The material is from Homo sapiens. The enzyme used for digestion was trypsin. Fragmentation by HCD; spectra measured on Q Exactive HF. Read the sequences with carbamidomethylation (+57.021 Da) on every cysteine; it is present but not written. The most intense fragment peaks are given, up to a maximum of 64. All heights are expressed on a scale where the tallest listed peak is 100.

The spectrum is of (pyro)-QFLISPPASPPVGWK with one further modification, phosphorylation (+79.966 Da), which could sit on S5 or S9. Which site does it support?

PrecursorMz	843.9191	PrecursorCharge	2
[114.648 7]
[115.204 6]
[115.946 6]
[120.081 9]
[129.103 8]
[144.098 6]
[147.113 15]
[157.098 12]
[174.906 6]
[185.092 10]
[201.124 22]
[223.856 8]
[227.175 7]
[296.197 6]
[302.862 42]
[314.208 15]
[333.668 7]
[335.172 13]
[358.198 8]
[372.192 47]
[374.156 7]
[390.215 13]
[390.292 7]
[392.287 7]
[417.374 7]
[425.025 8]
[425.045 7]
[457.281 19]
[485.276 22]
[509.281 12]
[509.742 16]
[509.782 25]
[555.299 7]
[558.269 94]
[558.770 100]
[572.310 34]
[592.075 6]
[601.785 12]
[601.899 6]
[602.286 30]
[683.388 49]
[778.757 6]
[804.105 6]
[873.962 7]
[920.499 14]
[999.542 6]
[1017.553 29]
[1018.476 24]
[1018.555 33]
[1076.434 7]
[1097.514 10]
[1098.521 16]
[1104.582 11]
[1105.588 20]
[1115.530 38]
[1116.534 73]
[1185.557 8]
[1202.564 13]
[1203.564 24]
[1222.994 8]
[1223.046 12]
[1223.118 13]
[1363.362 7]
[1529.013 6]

A modification at S9 accounts for y10^2 at 558.269, b5 at 572.310 and y10 at 1115.530, whereas one at S5 does not. Site: S9. Peptide: (pyro)-QFLISPPAS(ph)PPVGWK.

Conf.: confident, 99%
Marked peaks: imm F at 120.081, y1-18 at 129.103, y1 at 147.113, int. VG at 157.098, int. SP at 185.092, int. IS at 201.124, int. LI at 227.175, int. LIS-18 at 296.197, int. LIS at 314.208, b3 at 372.192, y3 at 390.215, a4 at 457.281, b4 at 485.276, y10-98^2 at 509.281, y9^2 at 509.742, y10^2 at 558.269, y10^2 13C at 558.770, b5 at 572.310, y11^2 at 601.785, y6 at 683.388, y9-98 at 920.499, y10-98 at 1017.553, y9 at 1018.476, y10-98 13C at 1018.555, y10-18 at 1097.514, y11-98 at 1104.582, y10 at 1115.530, y11 at 1202.564